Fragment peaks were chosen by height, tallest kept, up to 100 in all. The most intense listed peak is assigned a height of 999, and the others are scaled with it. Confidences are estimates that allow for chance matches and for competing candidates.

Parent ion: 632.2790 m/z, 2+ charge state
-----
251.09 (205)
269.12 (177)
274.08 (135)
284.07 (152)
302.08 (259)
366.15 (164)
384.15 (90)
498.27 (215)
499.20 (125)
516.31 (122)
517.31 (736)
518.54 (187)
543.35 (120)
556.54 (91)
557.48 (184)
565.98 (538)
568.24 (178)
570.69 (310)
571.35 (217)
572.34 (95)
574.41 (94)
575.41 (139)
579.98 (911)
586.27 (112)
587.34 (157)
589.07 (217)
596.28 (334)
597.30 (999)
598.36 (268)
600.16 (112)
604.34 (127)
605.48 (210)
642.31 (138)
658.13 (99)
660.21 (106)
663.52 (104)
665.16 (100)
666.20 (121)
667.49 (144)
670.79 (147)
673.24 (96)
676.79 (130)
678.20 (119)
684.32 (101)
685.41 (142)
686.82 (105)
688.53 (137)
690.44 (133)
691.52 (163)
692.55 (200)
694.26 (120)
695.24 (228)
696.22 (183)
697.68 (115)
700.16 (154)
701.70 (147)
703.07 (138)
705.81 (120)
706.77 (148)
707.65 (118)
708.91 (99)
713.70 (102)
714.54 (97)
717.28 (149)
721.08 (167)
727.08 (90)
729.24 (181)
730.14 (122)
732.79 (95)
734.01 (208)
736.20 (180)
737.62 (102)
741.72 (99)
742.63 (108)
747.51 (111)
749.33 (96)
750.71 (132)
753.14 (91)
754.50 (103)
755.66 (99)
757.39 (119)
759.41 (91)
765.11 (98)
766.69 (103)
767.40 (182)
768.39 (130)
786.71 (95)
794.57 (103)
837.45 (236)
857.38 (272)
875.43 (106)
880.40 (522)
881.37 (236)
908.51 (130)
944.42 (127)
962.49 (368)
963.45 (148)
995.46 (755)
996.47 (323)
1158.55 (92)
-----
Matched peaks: 269.12 = y2 | 384.15 = y3 | 660.21 = y5 | 875.43 = y7 | 962.49 = y8 | 302.08 = b2 | 517.31 = b4 | 604.34 = b5 | 767.40 = b6 | 880.40 = b7 | 995.46 = b8 | 1158.55 = b9 | 579.98 = b9 2+ | 251.09 = y2-H2O | 366.15 = y3-H2O | 642.31 = y5-H2O | 857.38 = y7-H2O | 944.42 = y8-H2O | 284.07 = b2-H2O | 586.27 = b5-H2O | 749.33 = b6-H2O | 274.08 = a2 | 881.37 = b7 isotope | 963.45 = y8 isotope | 996.47 = b8 isotope
Peptide call: DWSKSYIDYS - high
PTMs: none | Calculated mass: 1262.5455 Da | Matched intensity: 36% | Backbone bonds with an ion: 8 of 9 | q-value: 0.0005 | Taxon: Schizosaccharomyces pombe | Measured neutral mass: 1262.543 Da | Order taken from the database: D1-W2

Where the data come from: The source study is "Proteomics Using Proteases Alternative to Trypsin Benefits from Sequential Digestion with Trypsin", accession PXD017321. The sample was sourced from Schizosaccharomyces pombe OY26. Conditions of this sample: strain: oy26; material: whole cell lysate; extract: in-gel digest with AspN. Peptides were produced with Asp-N as the protease. Spectra were acquired by CID fragmentation; the instrument was LTQ Orbitrap Elite. The fragment scans are low resolution (about ±0.5 m/z).